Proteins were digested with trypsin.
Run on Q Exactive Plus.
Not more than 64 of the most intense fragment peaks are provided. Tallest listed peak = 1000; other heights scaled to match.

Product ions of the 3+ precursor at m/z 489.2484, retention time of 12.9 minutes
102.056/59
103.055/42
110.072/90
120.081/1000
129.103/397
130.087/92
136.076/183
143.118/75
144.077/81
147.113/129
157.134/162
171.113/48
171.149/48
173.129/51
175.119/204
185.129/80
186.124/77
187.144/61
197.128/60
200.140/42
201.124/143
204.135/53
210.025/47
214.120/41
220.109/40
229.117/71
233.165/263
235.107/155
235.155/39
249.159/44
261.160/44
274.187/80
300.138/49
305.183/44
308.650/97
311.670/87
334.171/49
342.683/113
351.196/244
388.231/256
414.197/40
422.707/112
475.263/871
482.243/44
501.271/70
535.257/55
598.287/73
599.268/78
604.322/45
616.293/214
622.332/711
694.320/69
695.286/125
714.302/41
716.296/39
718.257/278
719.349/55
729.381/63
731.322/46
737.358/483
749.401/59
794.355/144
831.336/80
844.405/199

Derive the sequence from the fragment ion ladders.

With a charge of 3+, the precursor at m/z 489.2484 amounts to 1464.723 Da as a neutral molecule.

Stepping through the y ions from the C-terminus, beginning from water plus a proton (19.018):
y1 175.119: +156.101 = R
y2 274.187: +99.068 = V
y3 388.231: +114.044 = N
y4 475.263: +87.032 = S
y5 622.332: +147.069 = F
y6 737.358: +115.026 = D
The whole peptide (MH+) lies 728.37 above the last y ion, matching an unread stretch

b ladder (N-terminus first), start = proton (1.007):
b ion 501.271: +500.264 = an unread stretch
b ion 616.293: +115.022 = D
b ion 729.381: +113.088 = L/I
b ion 844.405: +115.024 = D

Combined: (500.264 Da)DLDFSNVR. These steps give only the mass of each gap. L = Leu or Ile.

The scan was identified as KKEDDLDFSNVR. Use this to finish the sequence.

The gap of 500.264 is KKED, calculated 500.259.
The whole peptide comes to 1464.721 Da, against 1464.723 measured.

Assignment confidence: 0.99
What each peak is: F immonium at 120.081, y4 at 475.263, y5 at 622.332, y6 at 737.358, b2^2 at 129.103, y3 at 388.231, b5 at 616.293, y1 at 175.119, b7 at 844.405, int. FS at 235.107, int. DL-CO at 201.124, b7^2 at 422.707, b5^2 at 308.650, y5^2 at 311.670, y2 at 274.187, b5-NH3 at 599.268, int. NV-CO at 186.124, b5-H2O at 598.287, int. DL at 229.117, b4 at 501.271, b6 at 729.381, E immonium at 102.056, y6-H2O at 719.349, b5-NH3^2 at 300.138, y5-H2O at 604.322, int. NV at 214.120, b7-NH3^2 at 414.197